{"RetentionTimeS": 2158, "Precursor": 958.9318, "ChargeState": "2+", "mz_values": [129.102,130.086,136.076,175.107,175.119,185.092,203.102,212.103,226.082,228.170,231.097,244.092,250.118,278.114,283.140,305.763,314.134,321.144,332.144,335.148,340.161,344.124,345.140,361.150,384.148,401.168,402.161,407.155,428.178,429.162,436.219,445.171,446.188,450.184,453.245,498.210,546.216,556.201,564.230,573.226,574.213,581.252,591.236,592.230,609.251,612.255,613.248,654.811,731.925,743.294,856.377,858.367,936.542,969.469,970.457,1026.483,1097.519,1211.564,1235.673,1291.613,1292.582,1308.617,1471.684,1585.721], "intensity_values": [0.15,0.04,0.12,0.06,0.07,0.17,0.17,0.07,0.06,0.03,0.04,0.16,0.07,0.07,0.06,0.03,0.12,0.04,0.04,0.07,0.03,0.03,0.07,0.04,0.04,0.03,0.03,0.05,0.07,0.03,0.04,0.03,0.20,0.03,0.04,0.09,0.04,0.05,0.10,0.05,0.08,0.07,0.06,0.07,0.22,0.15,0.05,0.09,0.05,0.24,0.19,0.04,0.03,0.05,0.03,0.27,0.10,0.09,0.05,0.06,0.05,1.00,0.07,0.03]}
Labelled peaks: 136.076: immonium Y, 175.107: a2, 175.119: y1, 185.092: b2-H2O, 203.102: b2, 212.103: int. PN, 226.082: int. EN-H2O, 231.097: int. TE, 244.092: int. EN, 250.118: int. NY-CO, 278.114: int. NY, 283.140: int. PNA, 314.134: b3-H2O, 332.144: b3, 335.148: y2, 340.161: int. PNAG, 345.140: int. TEN, 407.155: int. ENY, 428.178: b4-H2O, 429.162: b4-NH3, 446.188: b4, 453.245: int. PNAGL, 498.210: y3, 581.252: a5, 591.236: b5-H2O, 592.230: b5-NH3, 609.251: b5, 612.255: y4, 654.811: y11^2, 743.294: y5, 856.377: y6, 969.469: y7, 1026.483: y8, 1097.519: y9, 1211.564: y10, 1308.617: y11, 1471.684: y12, 1585.721: y13
Putative peptide: TTENYPNAGLIMNYC[Carbamidomethyl]R - very strong, 99%
Molecular formula: C81H125N23O27S2
Calculated mass: 1915.8557 Da
Precursor error: -3.5 ppm
Explained intensity: 79%
Observed mass: 1915.849 Da
Order not fixed by the main ion series: none

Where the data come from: The sample material stems from Homo sapiens. Recorded for this sample: material: HDL from plasma; clinical group: healthy control (potential kidney donor). Proteins were digested with trypsin. Spectra were acquired on Q Exactive.